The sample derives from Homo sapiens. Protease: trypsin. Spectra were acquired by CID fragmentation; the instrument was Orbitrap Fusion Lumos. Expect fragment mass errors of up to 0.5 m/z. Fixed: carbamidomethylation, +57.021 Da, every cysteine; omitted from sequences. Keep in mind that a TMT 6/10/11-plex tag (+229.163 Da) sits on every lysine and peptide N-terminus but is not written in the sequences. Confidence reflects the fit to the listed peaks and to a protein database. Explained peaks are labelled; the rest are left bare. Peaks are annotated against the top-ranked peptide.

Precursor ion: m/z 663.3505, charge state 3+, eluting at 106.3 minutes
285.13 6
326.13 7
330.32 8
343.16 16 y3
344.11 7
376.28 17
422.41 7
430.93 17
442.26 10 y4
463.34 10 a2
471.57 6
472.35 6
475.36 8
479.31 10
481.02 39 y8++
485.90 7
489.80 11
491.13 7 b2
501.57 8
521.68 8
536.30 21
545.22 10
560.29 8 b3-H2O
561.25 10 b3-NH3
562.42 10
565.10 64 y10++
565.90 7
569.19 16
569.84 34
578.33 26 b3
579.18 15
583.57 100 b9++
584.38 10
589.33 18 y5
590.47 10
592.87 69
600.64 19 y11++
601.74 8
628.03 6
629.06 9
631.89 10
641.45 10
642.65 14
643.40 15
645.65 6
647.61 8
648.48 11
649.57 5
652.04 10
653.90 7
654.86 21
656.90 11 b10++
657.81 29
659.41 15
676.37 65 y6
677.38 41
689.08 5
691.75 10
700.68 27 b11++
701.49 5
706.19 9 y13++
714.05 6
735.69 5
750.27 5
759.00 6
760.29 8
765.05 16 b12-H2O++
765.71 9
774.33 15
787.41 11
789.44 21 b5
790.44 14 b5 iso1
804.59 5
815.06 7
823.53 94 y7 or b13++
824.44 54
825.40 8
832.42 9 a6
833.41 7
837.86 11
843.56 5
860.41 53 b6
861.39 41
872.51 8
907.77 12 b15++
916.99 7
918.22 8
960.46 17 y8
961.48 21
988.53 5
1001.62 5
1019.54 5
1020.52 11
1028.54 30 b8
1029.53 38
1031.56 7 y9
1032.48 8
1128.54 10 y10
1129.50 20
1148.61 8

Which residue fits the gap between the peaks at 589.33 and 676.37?
Gap of 87.04 observed, consistent with residue mass 87.03 for serine (S).

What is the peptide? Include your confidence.
NFSPNAPAHFSFVPAR (confidence 99%)

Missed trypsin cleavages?
There are none.

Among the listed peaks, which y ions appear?
y3, y4, y5, y6, y8, y9, y10, y11 and y13.

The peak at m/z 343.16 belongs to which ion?
m/z 343.16 is y3: the last 3 residues (PAR), charge 1+.

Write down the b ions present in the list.
b2, b3, b5, b6, b8, b9, b10, b11 and b15.